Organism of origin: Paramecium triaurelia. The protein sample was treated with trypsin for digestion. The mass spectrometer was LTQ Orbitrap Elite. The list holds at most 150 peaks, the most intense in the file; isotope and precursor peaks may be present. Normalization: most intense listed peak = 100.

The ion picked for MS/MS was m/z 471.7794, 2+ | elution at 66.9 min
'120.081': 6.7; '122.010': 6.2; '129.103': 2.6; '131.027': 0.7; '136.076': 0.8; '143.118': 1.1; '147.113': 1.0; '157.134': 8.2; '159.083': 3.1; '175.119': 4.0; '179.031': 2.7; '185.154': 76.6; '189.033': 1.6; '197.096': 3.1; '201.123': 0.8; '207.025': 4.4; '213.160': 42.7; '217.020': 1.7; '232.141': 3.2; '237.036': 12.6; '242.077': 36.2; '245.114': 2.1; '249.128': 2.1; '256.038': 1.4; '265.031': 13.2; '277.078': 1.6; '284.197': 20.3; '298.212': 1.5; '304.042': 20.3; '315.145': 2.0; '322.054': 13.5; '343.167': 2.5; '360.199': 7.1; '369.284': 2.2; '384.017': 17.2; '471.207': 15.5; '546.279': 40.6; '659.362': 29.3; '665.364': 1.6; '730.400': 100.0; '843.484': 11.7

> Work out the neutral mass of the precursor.
It comes to 941.544 Da, via (m/z − 1.00728) × 2.

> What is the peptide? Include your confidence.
{"VLAIWQGR": "very high"}

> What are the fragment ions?
y1 175.119
b2 213.160
y2 232.141
b3 284.197
int(LAI) 298.212
int(WQ) 315.145
y3 360.199
y4 546.279
y5 659.362
y6 730.400
y7 843.484

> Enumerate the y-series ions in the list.
y1, y2, y3, y4, y5, y6 and y7.

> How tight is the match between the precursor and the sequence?
That is an error of -0.5 ppm, since the calculated m/z is 471.7796.

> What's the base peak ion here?
That peak, m/z 730.400, is y6: the last 6 residues (AIWQGR), charge 1+.

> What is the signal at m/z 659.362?
You are looking at y5 at m/z 659.362, which corresponds to the last 5 residues (IWQGR), charge 1+.